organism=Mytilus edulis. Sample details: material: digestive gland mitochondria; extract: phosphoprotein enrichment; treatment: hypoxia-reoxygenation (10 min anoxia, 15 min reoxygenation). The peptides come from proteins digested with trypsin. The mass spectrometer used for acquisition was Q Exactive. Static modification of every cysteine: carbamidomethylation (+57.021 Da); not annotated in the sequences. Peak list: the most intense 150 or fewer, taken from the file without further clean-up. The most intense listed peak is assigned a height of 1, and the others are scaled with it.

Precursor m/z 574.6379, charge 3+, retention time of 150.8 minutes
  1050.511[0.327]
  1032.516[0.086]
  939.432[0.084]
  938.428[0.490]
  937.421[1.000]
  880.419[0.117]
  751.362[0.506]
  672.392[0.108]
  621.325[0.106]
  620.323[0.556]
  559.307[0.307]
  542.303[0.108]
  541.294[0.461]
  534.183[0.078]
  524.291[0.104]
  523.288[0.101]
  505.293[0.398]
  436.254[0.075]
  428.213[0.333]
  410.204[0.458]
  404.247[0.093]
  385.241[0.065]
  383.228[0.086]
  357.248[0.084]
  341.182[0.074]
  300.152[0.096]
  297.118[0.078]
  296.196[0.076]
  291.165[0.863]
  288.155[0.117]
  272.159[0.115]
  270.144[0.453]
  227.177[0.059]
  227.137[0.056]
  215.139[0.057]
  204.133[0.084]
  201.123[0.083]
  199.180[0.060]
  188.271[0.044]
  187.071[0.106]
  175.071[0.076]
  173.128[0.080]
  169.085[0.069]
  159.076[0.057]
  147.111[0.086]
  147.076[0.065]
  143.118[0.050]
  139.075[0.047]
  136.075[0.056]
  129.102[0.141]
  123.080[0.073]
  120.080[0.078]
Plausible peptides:
1. SSLLSAILGEMDTISGK: 99%
Modified residues: none
Molecular formula: C73H128N18O27S
Monoisotopic mass: 1720.8917 Da
Mass error: +0.1 ppm
Share of listed intensity explained: 78%
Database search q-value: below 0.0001
Observed mass: 1720.892 Da
Order not shown by the fragments: L4-A6
Marked peaks:
129.102,y1-H2O
147.076,a2
147.111,y1
159.076,int(SA)
173.128,int(SL-CO)
175.071,b2
187.071,int(GE)
199.180,int(LL-CO)
201.123,int(SL)
204.133,y2
215.139,int(TI)
227.177,int(LL)
270.144,b3-H2O
272.159,int(LSA)
288.155,b3
291.165,y3
300.152,int(LGE)
383.228,b4-H2O
385.241,int(LLSA)
404.247,y4
505.293,y5
541.294,b6-H2O
559.307,b6
620.323,y6
621.325,y6 iso1
672.392,b7
751.362,y7
880.419,y8
937.421,y9
938.428,y9 iso1
939.432,y9 iso2
1032.516,y10-H2O
1050.511,y10